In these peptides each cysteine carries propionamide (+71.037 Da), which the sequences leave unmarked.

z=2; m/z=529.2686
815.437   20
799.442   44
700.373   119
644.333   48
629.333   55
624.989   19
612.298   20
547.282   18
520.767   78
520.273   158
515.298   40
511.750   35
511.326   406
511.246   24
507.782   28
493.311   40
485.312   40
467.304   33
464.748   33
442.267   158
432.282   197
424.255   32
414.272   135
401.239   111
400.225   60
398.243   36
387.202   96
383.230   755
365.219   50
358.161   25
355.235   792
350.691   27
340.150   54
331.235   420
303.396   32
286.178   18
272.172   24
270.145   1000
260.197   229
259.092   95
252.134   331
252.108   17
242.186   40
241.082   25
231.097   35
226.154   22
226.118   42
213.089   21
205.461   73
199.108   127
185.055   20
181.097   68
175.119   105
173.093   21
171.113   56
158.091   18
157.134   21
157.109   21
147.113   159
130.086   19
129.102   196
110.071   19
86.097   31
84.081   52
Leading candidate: EEVANKPDR (90%)
Formula: C43H72N14O17
Bond coverage: 7 of 8
Observed mass: 1056.523 Da
Residues whose order the peaks leave open: P7-D8
Peak labels:
y1 +R 175.119
y3 +PD 387.202
y4 +K 515.298
y5 +N 629.333
y6 +A 700.373
y6(2+) 350.691
y7 +V 799.442
y7(2+) 400.225
y8(2+) +E 464.748
b2 +EE 259.092
b3 +V 358.161
y1-H2O 157.109
y1-NH3 158.091
b2-H2O 241.082
b3-H2O 340.150
a2 231.097
imm(K-NH3) 84.081

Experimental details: This sample is of Homo sapiens origin. Sample details: material: anti-Flag immunoprecipitate from whole-cell lysate; extract: Flag affinity pull-down, SDS-PAGE gel bands. Proteins were cut into peptides with trypsin. Fragmentation was carried out by HCD, with Q Exactive HF as the instrument.